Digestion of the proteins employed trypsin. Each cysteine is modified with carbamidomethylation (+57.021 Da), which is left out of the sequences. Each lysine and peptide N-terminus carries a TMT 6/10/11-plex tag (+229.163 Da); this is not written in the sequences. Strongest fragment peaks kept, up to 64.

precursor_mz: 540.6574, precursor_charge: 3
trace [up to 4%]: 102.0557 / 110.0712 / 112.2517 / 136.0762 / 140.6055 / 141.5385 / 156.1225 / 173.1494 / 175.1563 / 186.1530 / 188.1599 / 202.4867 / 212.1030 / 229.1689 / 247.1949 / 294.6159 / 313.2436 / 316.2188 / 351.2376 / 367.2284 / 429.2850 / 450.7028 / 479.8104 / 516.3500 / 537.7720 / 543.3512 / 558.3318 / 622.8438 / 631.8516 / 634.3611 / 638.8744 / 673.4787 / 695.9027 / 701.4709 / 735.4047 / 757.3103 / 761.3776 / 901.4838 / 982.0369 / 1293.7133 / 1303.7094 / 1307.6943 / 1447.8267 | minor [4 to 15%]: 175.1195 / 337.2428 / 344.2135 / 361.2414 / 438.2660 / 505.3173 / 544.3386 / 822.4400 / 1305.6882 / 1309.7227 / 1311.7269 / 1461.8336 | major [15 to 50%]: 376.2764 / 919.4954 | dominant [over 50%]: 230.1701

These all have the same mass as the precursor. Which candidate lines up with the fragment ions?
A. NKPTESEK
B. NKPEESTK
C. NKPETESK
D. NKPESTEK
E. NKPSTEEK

It's E: NKPSTEEK. Matching the b and y ions to the spectrum gives 10 for A, 8 for B, 8 for C, 10 for D and 12 for E.

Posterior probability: 0.99
Peak identities:
mz,ion
376.28,y1
505.32,y2
634.36,y3
735.40,y4
822.44,y5
919.50,y6
638.87,y7^2
344.21,b1
701.47,b2
351.24,b2^2
558.33,b6^2
622.84,b7^2
901.48,y6-H2O
316.22,a1
673.48,a2
102.06,imm. E
230.17,cleaved tag